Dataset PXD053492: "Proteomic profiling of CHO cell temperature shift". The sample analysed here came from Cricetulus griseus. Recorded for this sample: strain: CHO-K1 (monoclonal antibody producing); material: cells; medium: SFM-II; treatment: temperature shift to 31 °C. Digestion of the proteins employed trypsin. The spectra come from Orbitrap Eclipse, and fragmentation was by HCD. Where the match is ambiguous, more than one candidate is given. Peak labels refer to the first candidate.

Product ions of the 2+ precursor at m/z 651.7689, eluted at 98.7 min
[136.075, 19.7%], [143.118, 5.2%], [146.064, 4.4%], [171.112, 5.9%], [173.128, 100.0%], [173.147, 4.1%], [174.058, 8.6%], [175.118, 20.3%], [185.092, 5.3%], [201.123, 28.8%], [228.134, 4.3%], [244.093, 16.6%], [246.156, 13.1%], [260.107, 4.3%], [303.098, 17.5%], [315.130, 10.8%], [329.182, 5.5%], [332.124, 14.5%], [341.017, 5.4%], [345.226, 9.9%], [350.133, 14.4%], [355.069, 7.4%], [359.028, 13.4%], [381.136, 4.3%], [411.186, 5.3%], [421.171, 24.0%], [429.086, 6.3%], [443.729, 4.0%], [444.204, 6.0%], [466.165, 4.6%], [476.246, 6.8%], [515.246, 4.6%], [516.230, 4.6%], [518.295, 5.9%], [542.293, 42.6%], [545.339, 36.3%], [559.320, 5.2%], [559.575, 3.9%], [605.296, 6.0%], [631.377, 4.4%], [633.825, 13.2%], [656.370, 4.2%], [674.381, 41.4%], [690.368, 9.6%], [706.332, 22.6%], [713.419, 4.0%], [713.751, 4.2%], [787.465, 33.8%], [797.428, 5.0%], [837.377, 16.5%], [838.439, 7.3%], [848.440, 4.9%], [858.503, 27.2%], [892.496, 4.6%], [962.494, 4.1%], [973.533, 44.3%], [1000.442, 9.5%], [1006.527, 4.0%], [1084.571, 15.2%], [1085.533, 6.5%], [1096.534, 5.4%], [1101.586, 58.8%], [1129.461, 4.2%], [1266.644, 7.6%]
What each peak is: 175.118 = y1 | 476.246 = y4 | 605.296 = y5 | 706.332 = y6 | 837.377 = y7 | 1000.442 = y8 | 174.058 = b1 | 303.098 = b2 | 466.165 = b3 | 146.064 = a1 | 136.075 = Y immonium
First choice: [Acetyl]-MEYMTESVDR
ID confidence: 0.99
Mods: acetylation on the N-terminus
Elemental formula: C53H83N13O21S2
Explained intensity: 16%
Bond coverage: 7 of 9
Residues whose order the peaks leave open: S7-D9
Likely also present: TVQDALESLVAR/2 at m/z 651.36, with 201.123 = b2 | 246.156 = y2 | 329.182 = b3 | 345.226 = y3 | 515.246 = b5 | 545.339 = y5 | 674.381 = y6 | 787.465 = y7 | 858.503 = y8 | 973.533 = y9 | 1101.586 = y10